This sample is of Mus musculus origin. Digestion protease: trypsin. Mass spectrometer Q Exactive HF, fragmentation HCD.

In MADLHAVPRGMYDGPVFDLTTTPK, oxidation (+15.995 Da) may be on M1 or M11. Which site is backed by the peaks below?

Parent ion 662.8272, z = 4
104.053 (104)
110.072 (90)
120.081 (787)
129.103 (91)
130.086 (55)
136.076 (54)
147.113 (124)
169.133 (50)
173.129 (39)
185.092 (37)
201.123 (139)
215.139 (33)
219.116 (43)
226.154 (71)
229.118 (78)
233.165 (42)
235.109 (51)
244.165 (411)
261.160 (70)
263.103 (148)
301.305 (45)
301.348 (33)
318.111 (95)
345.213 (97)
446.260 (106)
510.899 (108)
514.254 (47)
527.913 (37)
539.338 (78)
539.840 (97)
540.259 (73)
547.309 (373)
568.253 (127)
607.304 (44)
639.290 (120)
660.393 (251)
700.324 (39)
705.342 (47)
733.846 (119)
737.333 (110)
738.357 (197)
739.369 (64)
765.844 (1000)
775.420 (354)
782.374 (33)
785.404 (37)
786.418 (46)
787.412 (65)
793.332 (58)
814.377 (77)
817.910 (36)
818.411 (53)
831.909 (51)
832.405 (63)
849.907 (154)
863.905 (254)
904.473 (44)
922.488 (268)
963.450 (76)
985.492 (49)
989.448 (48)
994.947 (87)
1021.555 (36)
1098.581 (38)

The modification lies on M11, hence MADLHAVPRGM(ox)YDGPVFDLTTTPK. On the basis of b(5) at 568.253, b(6) at 639.290 and b(7) at 738.357, the site that fits is M11, not M1.

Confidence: 0.99
Assigned peaks: M immonium = 104.053 | H immonium = 110.072 | F immonium = 120.081 | y(1)-H2O = 129.103 | y(1)-NH3 = 130.086 | Y immonium = 136.076 | y(1) = 147.113 | DL-CO internal = 201.123 | LT internal = 215.139 | y(2)-H2O = 226.154 | DL internal = 229.118 | FD-CO internal = 235.109 | y(2) = 244.165 | FD internal = 263.103 | b(3) = 318.111 | y(3) = 345.213 | y(4) = 446.260 | b(14)^3+ = 510.899 | a(5) = 540.259 | y(5) = 547.309 | b(5) = 568.253 | b(6) = 639.290 | y(6) = 660.393 | b(13)^2+ = 737.333 | b(7) = 738.357 | b(14)^2+ = 765.844 | y(7) = 775.420 | b(15)^2+ = 814.377 | b(16)^2+ = 863.905 | y(8)-H2O = 904.473 | y(8) = 922.488 | b(18)^2+ = 994.947 | y(9) = 1021.555